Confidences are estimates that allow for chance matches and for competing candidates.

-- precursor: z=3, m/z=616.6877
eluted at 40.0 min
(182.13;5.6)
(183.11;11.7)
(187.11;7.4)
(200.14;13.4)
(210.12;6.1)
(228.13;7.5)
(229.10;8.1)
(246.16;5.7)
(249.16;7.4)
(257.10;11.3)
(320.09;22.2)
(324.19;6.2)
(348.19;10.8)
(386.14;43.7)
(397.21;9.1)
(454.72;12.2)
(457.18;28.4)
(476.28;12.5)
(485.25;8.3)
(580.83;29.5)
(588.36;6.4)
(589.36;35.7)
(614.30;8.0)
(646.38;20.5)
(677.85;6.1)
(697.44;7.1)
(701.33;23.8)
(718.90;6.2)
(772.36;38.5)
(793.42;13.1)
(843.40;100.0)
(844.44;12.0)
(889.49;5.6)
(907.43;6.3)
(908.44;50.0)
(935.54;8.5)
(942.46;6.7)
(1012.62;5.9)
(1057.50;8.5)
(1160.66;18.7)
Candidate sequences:
#1 QVLAYLPQTHAIAGIPR (prob. 0.90)
PTMs: none
Elemental formula: C85H138N24O22
Error: -0.3 ppm
Share of listed intensity explained: 16%
Bonds covered: 5 of 16
Species: Chaetomium thermophilum
Observed mass: 1847.041 Da
Peak labels: 697.44 y7+, 935.54 y9+, 1160.66 y11+, 580.83 y11++, 718.90 y13++, 228.13 b2+, 210.12 b2-H2O+, 324.19 b3-NH3+, 200.14 a2+

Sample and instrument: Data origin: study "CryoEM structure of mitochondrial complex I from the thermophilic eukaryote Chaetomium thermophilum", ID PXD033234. The sample material stems from Thermochaetoides thermophila. Sample details: material: purified mitochondrial complex I. Protease used: trypsin. Fragment spectra were generated by HCD and measured on Orbitrap Fusion Lumos.